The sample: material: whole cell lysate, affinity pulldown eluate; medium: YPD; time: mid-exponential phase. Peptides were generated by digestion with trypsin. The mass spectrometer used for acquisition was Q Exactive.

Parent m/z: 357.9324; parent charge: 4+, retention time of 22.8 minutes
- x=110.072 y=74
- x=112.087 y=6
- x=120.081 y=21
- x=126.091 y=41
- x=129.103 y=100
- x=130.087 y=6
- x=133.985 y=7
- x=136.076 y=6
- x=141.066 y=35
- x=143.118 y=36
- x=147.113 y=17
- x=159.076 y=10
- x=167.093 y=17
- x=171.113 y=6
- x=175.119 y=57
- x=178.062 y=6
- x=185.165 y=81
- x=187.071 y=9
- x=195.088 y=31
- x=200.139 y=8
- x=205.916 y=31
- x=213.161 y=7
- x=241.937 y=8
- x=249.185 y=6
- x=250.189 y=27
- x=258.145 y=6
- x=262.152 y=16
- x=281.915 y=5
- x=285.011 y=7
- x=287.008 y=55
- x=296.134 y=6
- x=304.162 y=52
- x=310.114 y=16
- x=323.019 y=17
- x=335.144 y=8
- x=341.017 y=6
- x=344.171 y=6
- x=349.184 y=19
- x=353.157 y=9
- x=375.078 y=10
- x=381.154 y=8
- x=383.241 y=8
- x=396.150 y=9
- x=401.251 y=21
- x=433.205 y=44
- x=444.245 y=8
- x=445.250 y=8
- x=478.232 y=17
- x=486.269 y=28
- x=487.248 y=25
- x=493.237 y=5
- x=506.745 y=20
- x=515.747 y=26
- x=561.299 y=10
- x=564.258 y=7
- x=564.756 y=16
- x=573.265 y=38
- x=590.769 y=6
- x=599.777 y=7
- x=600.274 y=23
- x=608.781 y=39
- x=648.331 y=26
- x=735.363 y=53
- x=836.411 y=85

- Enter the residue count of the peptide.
  13 residues in total.

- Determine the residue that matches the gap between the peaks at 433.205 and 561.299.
  Peak-to-peak difference 128.094; matches lysine (K), residue mass 128.095.

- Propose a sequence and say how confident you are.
  IVADGHTSSKEER (prob. 0.99)

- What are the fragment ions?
  110.072,Imm-H
112.087,Imm-R-NH3
143.118,int VA-CO
159.076,int AD-CO
167.093,int GH-CO
171.113,int VA
175.119,y1
185.165,a2
187.071,int AD
195.088,int GH
213.161,b2
258.145,int KE
296.134,int GHT
304.162,y2
310.114,int DGH
344.171,y9 3+
381.154,int ADGH
433.205,y3
478.232,y8-H2O 2+
506.745,y9-H2O 2+
515.747,y9 2+
561.299,y4
564.258,y10-H2O 2+
564.756,y10-NH3 2+
573.265,y10 2+
599.777,y11-H2O 2+
600.274,y11-NH3 2+
608.781,y11 2+
648.331,y5
735.363,y6
836.411,y7

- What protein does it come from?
  Oligomycin resistance ATP-dependent permease YOR1 (YOR1, P53049), residues 859 to 871.